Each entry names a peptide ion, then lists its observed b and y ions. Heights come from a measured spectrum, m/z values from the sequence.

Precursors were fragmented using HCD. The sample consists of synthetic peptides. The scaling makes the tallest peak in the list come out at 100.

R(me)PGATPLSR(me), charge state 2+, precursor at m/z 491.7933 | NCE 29
189.135=78 = y1
268.177=11 = b2
276.167=5 = y2
297.672=6 = b6 2+
397.730=11 = b8 2+
406.735=53 = y8 2+
486.303=15 = y4
497.283=34 = b5
587.351=4 = y5
707.420=38 = b7
715.410=33 = y7
794.452=75 = b8
812.462=100 = y8

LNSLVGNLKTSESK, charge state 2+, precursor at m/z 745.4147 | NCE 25
147.113=14 = y1
228.134=23 = b2
234.145=26 = y2
315.166=35 = b3
428.250=18 = b4
450.219=4 = y4
527.319=9 = b5
531.793=5 = y10 2+
551.267=24 = y5
588.335=5 = y11 2+
631.851=55 = y12 2+
679.362=12 = y6
688.873=24 = y13 2+
792.446=10 = y7
906.489=10 = y8
963.511=100 = y9
1062.579=56 = y10
1256.684=21 = b12
1262.695=20 = y12

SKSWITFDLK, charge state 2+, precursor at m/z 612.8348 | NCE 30
147.113=17 = y1
216.134=72 = b2
260.197=52 = y2
303.166=19 = b3
375.224=11 = y3
489.246=7 = b4
522.292=11 = y4
569.319=13 = y9 2+
602.330=8 = b5
623.340=33 = y5
703.377=2 = b6
736.424=36 = y6
850.446=2 = b7
922.503=34 = y7
965.473=19 = b8
1009.535=100 = y8
1078.557=3 = b9

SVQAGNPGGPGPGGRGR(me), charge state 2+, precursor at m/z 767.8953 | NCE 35
187.108=34 = b2
189.135=5 = y1
246.156=4 = y2
315.166=60 = b3
384.217=4 = y8 2+
386.203=20 = b4
443.225=8 = b5
489.765=100 = y11 2+
546.786=26 = y12 2+
557.268=7 = b6
575.297=9 = y13 2+
610.816=24 = y14 2+
613.353=6 = y6
674.845=34 = y15 2+
881.470=7 = y10
978.523=42 = y11
1076.512=6 = b13
1092.566=6 = y12
1149.587=14 = y13